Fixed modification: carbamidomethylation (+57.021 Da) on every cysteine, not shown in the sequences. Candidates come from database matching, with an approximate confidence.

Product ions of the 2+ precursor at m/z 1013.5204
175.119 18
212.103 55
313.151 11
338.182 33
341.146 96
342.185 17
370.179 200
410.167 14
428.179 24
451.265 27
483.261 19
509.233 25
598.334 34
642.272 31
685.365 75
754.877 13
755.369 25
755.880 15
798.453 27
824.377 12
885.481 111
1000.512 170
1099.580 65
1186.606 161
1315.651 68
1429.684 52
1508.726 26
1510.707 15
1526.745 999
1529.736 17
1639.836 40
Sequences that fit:
- CILLPNESVDSLSFLYR (prob. 99%)
Modifications: only the fixed ones; Formula: C91H144N22O28S; Precursor mass error: +1.1 ppm; Order not fixed by the main ion series: C1-L3
Fragment assignments:
175.12	y1
212.10	internal PN
338.18	y2
341.15	internal PNE
428.18	internal PNES
451.27	y3
598.33	y4
642.27	internal PNESVD
685.37	y5
754.88	y13-H2O++
755.37	y13-NH3++
798.45	y6
885.48	y7
1000.51	y8
1099.58	y9
1186.61	y10
1315.65	y11
1429.68	y12
1508.73	y13-H2O
1526.75	y13
1639.84	y14

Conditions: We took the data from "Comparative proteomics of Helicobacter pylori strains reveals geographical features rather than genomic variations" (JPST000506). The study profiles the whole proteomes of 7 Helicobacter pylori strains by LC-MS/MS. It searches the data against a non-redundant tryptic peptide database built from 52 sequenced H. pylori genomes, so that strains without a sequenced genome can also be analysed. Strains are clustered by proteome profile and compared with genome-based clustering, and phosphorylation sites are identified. Digestion enzyme: trypsin.